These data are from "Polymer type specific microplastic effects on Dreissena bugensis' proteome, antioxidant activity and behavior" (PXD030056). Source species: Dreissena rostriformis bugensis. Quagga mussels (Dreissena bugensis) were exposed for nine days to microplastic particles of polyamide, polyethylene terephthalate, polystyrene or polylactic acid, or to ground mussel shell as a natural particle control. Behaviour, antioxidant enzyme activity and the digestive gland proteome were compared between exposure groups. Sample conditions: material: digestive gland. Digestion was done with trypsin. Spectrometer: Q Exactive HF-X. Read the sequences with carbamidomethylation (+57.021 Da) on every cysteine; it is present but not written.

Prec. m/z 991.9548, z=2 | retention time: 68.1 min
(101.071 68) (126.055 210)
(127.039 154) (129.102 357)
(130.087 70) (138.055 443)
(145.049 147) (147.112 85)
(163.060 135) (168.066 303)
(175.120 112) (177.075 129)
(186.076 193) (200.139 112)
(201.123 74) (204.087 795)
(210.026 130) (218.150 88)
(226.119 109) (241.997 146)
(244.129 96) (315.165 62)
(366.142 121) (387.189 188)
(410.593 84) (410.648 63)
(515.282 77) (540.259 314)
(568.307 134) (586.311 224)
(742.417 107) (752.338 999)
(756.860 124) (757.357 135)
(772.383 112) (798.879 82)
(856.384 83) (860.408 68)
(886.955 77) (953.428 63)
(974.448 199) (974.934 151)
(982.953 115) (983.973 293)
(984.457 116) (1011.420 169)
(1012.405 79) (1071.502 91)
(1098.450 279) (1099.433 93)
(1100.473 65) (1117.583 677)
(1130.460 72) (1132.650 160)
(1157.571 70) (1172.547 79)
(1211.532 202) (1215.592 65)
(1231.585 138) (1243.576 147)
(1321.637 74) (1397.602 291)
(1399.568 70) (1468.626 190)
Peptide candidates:
1. LSADKAGELSGSDPDYAMR: 99%
Modified residues: none
Precursor mass error: -5.1 ppm
Matched intensity: 33%
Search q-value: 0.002
Observed mass: 1981.895 Da
Order taken from the database: L1-S2, G7-E8, G11-D13, P14-D15, Y16-M18
Peak labels: 175.120 y1, 540.259 y4, 752.338 y6, 1011.420 y9, 1098.450 y10, 1211.532 y11, 1397.602 y13, 1468.626 y14, 798.879 y15++, 856.384 y16++, 201.123 b2, 387.189 b4, 515.282 b5, 772.383 b8, 1231.585 b13, 568.307 b6-H2O, 982.953 prec-H2O++, 315.165 internal ADK